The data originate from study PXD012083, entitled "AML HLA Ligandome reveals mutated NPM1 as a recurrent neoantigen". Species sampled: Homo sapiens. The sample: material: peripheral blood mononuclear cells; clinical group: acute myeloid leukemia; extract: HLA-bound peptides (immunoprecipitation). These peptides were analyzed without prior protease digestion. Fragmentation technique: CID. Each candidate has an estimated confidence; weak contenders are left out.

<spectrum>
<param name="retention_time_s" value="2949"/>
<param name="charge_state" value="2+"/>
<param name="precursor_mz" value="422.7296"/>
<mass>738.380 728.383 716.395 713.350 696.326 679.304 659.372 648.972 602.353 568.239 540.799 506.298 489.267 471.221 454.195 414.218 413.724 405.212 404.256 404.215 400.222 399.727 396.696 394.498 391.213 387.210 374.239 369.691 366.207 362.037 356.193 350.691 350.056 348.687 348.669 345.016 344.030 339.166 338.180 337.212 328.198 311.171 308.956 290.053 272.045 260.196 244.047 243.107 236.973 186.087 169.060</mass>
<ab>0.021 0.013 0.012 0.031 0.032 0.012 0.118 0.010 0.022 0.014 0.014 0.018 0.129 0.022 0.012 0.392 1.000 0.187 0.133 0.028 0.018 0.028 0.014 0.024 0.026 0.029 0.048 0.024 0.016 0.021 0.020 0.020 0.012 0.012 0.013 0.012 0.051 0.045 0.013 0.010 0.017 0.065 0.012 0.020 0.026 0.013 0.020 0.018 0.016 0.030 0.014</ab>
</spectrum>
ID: ANGLDNKL
Confidence: 99%
Elemental formula: C35H61N11O13
Calculated monoisotopic mass: 843.4450 Da
Error: -0.5 ppm
Share of listed intensity explained: 69%
Bond coverage: 7 of 7
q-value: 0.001
Protein match: Small ribosomal subunit protein uS13 (RPS18, P62269)
Order not shown by the fragments: none
Explained peaks: y2+ 260.196; y3+ 374.239; y4+ 489.267; y5+ 602.353; y6+ 659.372; y7++ 387.210; b2+ 186.087; b3+ 243.107; b4+ 356.193; b5+ 471.221; b7+ 713.350; b2-NH3+ 169.060; b4-H2O+ 338.180; b4-NH3+ 339.166; b5-NH3+ 454.195; b6-NH3+ 568.239; b7-NH3+ 696.326; b7-NH3++ 348.669; a4+ 328.198; precursor-H2O++ 413.724; precursor-NH3++ 414.218